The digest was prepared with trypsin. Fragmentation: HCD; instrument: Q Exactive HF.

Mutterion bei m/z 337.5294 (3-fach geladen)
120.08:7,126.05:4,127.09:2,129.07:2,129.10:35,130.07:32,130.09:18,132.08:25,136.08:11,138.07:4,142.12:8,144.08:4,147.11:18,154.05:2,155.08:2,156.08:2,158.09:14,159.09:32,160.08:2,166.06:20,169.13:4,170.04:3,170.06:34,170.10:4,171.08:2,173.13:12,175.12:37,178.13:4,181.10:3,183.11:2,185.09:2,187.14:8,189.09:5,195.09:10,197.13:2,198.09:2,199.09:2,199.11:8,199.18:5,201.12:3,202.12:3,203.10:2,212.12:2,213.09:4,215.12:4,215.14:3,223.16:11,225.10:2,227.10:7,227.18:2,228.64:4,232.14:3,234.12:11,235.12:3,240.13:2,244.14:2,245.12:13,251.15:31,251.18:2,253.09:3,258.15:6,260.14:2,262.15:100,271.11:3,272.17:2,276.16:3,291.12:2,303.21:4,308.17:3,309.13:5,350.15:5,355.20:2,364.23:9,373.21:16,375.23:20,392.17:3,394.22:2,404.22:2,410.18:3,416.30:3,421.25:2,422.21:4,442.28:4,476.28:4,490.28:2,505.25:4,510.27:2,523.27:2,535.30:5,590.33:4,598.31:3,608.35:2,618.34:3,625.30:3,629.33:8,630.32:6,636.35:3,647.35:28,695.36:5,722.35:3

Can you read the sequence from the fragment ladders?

The precursor sits at m/z 337.5294 with charge 3+, so the neutral mass is 1009.566 Da.

y ions: C-terminus first, starting mass water plus a proton (19.018):
y1 175.12: +156.10 = R
y2 262.15: +87.03 = S
y3 375.23: +113.08 = L/I
y4 476.28: +101.05 = T
y5 590.33: +114.05 = N
y6 647.35: +57.02 = G
From the last y ion to the whole peptide (MH+): 363.22 = an unread stretch

b-ion series, N-terminus onward, starting at 1.007 (a proton):
b2 227.18: +226.17 = tentatively L/I + L/I
b3 364.23: +137.05 = H
b4 421.25: +57.02 = G
b5 535.30: +114.05 = N
b6 636.35: +101.05 = T
Step from the final b ion to the whole peptide (MH+ - H2O): 356.21 = an unread stretch

Partial sequence: {226.17}HGNTLSR. L is written for L/I.

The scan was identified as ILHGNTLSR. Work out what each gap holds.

- IL: calculated 226.168, observed 226.17
Calculated mass 1009.567 Da; observed 1009.566 Da.

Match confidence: 0.99
Identified fragments:
y1-NH3	158.09
y1	175.12
a2	199.18
b2	227.18
y2-H2O	244.14
y2-NH3	245.12
y2	262.15
LHG internal	308.17
HGN internal	309.13
b3	364.23
y3	375.23
HGNT internal	410.18
b4	421.25
LHGN internal	422.21
y4	476.28
b5	535.30
y5	590.33
a6	608.35
b6-H2O	618.34
y6-H2O	629.33
y6-NH3	630.32
b6	636.35
y6	647.35